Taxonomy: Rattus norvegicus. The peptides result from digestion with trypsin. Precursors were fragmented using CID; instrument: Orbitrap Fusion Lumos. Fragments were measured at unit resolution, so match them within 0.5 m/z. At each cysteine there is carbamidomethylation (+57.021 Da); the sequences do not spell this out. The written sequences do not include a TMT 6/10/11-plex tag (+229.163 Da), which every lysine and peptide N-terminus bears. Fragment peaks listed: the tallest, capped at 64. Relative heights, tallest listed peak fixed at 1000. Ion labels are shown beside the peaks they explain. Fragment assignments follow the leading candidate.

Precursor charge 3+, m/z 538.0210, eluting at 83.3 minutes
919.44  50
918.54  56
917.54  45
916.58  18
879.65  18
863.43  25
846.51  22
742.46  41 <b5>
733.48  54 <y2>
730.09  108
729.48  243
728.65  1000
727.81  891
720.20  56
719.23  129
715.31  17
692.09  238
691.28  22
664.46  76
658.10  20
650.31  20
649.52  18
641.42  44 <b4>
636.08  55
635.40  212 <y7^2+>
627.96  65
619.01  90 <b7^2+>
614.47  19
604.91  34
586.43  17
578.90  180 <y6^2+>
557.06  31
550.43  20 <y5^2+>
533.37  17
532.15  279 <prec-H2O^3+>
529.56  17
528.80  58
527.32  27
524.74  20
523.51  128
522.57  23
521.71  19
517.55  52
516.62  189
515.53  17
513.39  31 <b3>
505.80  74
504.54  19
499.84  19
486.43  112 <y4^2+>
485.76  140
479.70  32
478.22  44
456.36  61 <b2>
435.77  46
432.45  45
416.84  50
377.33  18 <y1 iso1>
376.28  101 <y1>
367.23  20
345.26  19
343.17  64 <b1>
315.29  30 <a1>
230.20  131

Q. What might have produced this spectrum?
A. LLGQTHKK (confidence 0.99)